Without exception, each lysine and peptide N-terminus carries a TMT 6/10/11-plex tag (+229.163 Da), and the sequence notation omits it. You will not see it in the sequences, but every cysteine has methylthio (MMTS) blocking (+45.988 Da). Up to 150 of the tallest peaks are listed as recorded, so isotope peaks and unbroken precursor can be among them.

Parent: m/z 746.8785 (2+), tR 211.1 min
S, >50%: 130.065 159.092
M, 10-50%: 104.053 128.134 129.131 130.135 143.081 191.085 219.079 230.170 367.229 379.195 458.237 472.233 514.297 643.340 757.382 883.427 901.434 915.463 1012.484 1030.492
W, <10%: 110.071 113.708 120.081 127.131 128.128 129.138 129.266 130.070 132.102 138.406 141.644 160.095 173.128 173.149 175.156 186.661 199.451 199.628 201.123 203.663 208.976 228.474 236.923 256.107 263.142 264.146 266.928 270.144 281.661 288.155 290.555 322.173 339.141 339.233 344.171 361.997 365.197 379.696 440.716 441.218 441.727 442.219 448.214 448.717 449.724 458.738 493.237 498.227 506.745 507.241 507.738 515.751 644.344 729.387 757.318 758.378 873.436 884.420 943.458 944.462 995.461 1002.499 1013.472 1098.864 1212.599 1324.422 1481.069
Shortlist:
- HFENWSLSMI - 99%
Modifications: only the fixed ones
Elemental formula: C66[13C]4H102N15[15N]O18S
Bond coverage: 8 of 9
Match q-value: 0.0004
Order not fixed by the main ion series: L7-S8
Ions assigned: 104.053: immonium M, 110.071: immonium H, 120.081: immonium F, 127.131: reporter ion, 128.128: reporter ion, 128.134: reporter ion, 129.131: reporter ion, 129.138: reporter ion, 130.135: reporter ion, 132.102: y1, 159.092: immonium W, 160.095: immonium W isotope, 173.128: int(SL-CO), 191.085: int(SM-CO), 201.123: int(SL), 219.079: int(SM), 230.170: whole tag, 263.142: y2, 264.146: y2 isotope, 270.144: int(SLS-H2O), 288.155: int(SLS), 339.233: a1, 367.229: b1, 472.233: b5 2+, 506.745: b6-H2O 2+, 507.241: b6-NH3 2+, 507.738: b6-NH3 2+ isotope, 514.297: b2, 515.751: b6 2+, 643.340: b3, 644.344: b3 isotope, 729.387: a4, 757.382: b4, 915.463: a5, 943.458: b5, 944.462: b5 isotope, 1002.499: a6, 1012.484: b6-H2O, 1013.472: b6-NH3, 1030.492: b6, 1212.599: b8-H2O

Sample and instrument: Species: Oryctolagus cuniculus. Proteins were cut into peptides with trypsin. Spectra were acquired by HCD fragmentation; the instrument was Q Exactive.